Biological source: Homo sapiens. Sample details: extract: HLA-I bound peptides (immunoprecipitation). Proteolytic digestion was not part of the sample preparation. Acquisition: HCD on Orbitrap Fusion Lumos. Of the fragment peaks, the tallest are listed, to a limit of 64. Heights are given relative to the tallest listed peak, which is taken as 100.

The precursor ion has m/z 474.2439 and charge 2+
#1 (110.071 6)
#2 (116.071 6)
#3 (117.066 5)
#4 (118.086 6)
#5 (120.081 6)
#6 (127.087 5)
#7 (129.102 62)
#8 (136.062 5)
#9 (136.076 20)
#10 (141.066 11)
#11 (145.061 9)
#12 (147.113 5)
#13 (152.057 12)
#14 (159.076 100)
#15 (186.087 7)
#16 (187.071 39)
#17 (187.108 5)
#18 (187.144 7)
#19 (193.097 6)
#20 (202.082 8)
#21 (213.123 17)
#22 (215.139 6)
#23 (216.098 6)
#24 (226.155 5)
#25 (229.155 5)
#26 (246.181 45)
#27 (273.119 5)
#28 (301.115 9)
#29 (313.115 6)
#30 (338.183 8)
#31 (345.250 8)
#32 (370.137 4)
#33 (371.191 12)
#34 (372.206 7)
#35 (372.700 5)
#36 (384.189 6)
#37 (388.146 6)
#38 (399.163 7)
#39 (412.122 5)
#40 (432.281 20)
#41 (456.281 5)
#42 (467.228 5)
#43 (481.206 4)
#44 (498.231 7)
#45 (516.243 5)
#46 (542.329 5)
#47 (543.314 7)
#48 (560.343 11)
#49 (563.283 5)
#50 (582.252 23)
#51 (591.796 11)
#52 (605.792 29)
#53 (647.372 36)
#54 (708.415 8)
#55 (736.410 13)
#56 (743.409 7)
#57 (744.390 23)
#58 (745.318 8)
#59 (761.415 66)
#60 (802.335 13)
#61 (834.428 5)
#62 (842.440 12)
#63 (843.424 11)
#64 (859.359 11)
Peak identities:
| m/z | ion |
|---|---|
| 118.086 | y1 |
| 159.076 | a2 |
| 186.087 | int. AN |
| 187.071 | b2 |
| 187.108 | int. SV |
| 202.082 | int. NS |
| 216.098 | int. SQ |
| 229.155 | y2-NH3 |
| 246.181 | y2 |
| 273.119 | a3 |
| 301.115 | b3 |
| 345.250 | y3 |
| 370.137 | b4-H2O |
| 372.206 | y7-H2O(2+) |
| 372.700 | y7-NH3(2+) |
| 388.146 | b4 |
| 432.281 | y4 |
| 542.329 | y5-H2O |
| 543.314 | y5-NH3 |
| 560.343 | y5 |
| 647.372 | y6 |
| 743.409 | y7-H2O |
| 744.390 | y7-NH3 |
| 761.415 | y7 |
Possible peptides:
1. DANSQSVKV: 99%
Precursor error: +1.3 ppm | Matched intensity: 52% | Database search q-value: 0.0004 | Source protein: Meckelin (TMEM67, Q5HYA8) | Protein's organism: Homo sapiens | Observed mass: 946.473 Da | Order not shown by the fragments: D1-A2